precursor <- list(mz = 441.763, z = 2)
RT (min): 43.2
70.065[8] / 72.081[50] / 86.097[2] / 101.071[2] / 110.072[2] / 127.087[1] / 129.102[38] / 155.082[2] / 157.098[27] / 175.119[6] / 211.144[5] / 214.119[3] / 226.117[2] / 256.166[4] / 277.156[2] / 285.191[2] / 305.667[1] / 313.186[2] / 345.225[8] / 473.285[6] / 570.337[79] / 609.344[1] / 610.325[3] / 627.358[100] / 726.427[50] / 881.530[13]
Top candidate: GVVGPQGLR
Confidence: firm, 99%
PTMs: none; Chemical formula: C38H67N13O11; Calculated mass: 881.5083 Da; Matched intensity: 94%; Backbone bonds with an ion: 6 of 8; Organism: Homo sapiens; Residues whose order the peaks leave open: G1-V2, G7-L8
Annotated peaks:
- 70.065: imm P
- 72.081: imm V
- 86.097: imm L/I
- 101.071: imm Q
- 127.087: internal GP-CO
- 129.102: a2
- 155.082: internal GP
- 157.098: b2
- 175.119: y1
- 226.117: internal PQ
- 256.166: b3
- 277.156: y5-NH3 2+
- 285.191: a4
- 305.667: y6-NH3 2+
- 313.186: b4
- 345.225: y3
- 473.285: y4
- 570.337: y5
- 627.358: y6
- 726.427: y7

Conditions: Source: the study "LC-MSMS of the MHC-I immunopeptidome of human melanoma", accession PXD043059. This sample is of Homo sapiens origin. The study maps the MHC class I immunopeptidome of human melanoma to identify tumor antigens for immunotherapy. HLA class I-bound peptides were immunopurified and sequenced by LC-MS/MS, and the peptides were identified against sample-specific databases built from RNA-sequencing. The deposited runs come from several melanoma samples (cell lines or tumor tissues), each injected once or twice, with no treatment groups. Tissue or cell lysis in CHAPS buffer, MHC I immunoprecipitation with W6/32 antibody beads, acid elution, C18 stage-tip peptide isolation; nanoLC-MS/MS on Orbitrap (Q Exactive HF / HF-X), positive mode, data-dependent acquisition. Experimental condition: extract: MHC class I immunoprecipitated peptides. The workflow contained no protease digestion step.